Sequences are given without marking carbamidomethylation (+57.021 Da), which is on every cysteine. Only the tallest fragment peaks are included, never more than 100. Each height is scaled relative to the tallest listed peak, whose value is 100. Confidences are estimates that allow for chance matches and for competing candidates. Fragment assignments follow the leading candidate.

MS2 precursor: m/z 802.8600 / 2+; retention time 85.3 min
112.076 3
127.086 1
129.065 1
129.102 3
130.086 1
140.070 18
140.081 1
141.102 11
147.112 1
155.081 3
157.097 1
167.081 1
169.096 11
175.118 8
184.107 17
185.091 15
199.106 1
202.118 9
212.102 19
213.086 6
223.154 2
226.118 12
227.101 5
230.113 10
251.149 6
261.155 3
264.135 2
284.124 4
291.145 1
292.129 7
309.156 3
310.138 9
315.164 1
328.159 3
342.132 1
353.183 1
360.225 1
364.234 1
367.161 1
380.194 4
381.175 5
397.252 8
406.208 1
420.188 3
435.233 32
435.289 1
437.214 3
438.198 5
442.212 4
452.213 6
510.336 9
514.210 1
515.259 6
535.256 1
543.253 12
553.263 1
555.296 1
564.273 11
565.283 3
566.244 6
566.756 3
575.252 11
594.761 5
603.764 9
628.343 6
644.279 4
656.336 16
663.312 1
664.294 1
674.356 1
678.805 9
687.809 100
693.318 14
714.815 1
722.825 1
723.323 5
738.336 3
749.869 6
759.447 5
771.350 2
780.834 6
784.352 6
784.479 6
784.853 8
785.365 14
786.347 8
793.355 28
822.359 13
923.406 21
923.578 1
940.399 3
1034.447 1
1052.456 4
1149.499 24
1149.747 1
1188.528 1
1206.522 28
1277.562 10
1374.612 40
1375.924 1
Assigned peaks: y1 175.118, y3 435.233, y4 564.273, y5 693.318, y6 822.359, y7 923.406, y8 1052.456, y9 1149.499, y9++ 575.252, y10 1206.522, y10++ 603.764, y11 1277.562, y12 1374.612, y12++ 687.809, y13++ 738.336, b2 230.113, y8-H2O 1034.447, y9-H2O++ 566.244, y10-H2O++ 594.761, y12-H2O++ 678.805, b2-H2O 212.102, b2-NH3 213.086, b3-H2O 309.156, b3-NH3 310.138, b4-H2O 380.194, b4-NH3 381.175, b5-H2O 437.214, b5-NH3 438.198, b7-H2O 663.312, b7-NH3 664.294, a2 202.118, precursor-H2O++ 793.355, int GP-CO 127.086, int AG 129.065, int PA-CO 141.102, int GP 155.081, int PA 169.096, int TP 199.106, int PAG 226.118, int PE 227.101, int GPE 284.124, int PAGPE 452.213
Rank 1: QTPAGPETEEEPYR selected as M+1
Match probability: 0.90
PTMs: none
Calculated mass: 1602.7162 Da
Intensity explained: 67%
Cleavages seen: 12 of 13
Protein's organism: Homo sapiens
Neutral mass: 1603.705 Da (M+1 peak)
Residues whose order the peaks leave open: P12-Y13

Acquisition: The sample was sourced from Homo sapiens. Sample conditions: material: glioblastoma cell line cells. Fragmented using HCD.